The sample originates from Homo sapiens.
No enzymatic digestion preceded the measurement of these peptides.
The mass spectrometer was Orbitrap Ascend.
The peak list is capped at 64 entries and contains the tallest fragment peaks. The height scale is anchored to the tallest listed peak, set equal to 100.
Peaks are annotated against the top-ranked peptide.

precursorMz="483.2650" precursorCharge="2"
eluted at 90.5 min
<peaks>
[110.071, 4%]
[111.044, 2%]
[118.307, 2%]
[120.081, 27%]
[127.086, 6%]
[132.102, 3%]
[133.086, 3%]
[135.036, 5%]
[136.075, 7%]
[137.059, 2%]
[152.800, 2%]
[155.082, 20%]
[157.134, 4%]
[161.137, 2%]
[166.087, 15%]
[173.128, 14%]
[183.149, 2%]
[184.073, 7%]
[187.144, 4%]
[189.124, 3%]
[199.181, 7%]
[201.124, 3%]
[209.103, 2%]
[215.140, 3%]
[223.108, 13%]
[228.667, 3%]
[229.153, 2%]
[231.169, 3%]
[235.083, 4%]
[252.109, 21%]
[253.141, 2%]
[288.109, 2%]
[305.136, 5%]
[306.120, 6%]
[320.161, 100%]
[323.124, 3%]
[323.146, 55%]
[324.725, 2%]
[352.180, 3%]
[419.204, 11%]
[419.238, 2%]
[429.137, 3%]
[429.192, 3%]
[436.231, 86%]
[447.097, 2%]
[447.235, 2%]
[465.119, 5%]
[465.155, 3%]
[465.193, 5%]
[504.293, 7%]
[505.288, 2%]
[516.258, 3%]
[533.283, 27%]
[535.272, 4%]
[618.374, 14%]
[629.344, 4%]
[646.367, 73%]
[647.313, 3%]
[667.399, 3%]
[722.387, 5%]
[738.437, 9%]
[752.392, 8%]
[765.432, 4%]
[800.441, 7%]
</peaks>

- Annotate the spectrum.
  320.161: y3; 436.231: b4; 646.367: b6; 323.146: b3; 533.283: b5; 120.081: imm. F; 252.109: b2; 155.082: PG internal; 166.087: y1; 618.374: a6; 223.108: y2; 419.204: b4-NH3; 800.441: b8; 127.086: PG-CO internal; 306.120: b3-NH3; 305.136: b3-H2O; 235.083: b2-NH3; 110.071: imm. H; 629.344: b6-NH3; 516.258: b5-NH3; 209.103: HA internal; 505.288: a5; 419.238: HALP internal

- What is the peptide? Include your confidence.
  NHALPLPGF
Chance of being right: 0.99

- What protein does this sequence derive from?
  Nucleotide sugar transporter SLC35B4 (SLC35B4, Q969S0), residues 199 to 207.

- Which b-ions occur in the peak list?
  b2, b3, b4, b5, b6 and b8.

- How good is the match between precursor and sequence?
  Using the theoretical m/z of 483.2638, one obtains an error of +2.5 ppm.